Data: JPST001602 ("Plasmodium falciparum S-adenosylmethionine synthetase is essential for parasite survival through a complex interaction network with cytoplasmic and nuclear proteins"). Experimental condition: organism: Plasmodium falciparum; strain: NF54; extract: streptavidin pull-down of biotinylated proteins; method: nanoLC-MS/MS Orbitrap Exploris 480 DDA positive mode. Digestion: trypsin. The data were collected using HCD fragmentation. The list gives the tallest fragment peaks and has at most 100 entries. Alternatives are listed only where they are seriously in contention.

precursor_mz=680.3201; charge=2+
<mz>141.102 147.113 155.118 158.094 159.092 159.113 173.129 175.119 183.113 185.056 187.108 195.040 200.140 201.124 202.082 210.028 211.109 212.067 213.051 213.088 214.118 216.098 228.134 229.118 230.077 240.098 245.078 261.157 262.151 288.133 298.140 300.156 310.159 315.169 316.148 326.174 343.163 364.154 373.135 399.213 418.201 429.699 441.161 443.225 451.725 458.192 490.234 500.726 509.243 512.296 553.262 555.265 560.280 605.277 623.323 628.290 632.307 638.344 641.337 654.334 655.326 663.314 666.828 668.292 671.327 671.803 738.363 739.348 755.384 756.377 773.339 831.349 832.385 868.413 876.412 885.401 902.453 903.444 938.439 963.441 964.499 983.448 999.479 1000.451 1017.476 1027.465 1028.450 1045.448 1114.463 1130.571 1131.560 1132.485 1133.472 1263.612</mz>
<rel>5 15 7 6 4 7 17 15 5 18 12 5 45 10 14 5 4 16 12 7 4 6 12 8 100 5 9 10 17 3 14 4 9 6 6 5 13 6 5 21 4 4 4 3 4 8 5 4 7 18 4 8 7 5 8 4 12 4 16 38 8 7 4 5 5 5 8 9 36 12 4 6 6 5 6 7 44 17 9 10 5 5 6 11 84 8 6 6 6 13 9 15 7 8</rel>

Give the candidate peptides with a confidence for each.
DNIDFNELHSR
Match confidence: confident
Also possible: nothing close

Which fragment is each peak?
158.09 = y1-17; 175.12 = y1; 200.14 = internal NI-28; 201.12 = internal ID-28; 202.08 = a2; 212.07 = b2-18; 213.05 = b2-17; 228.13 = internal NI; 229.12 = internal ID; 230.08 = b2; 262.15 = y2; 315.17 = a3; 343.16 = b3; 399.21 = y3; 441.16 = b4-17; 451.73 = y7^2; 458.19 = b4; 490.23 = internal NIDF; 500.73 = y8-17^2; 509.24 = y8^2; 512.30 = y4; 623.32 = y5-18; 641.34 = y5; 671.80 = precursor-17^2; 738.36 = y6-17; 755.38 = y6; 902.45 = y7; 999.48 = y8-18; 1000.45 = y8-17; 1017.48 = y8; 1130.57 = y9

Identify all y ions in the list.
y1, y2, y3, y4, y5, y6, y7, y8 and y9.

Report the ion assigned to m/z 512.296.
The peak at m/z 512.296 comes from y4, that is, the last 4 residues (LHSR), charge 1+.

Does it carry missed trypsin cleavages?
None.

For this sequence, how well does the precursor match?
Theory gives m/z 680.3180; the error is then +3.1 ppm.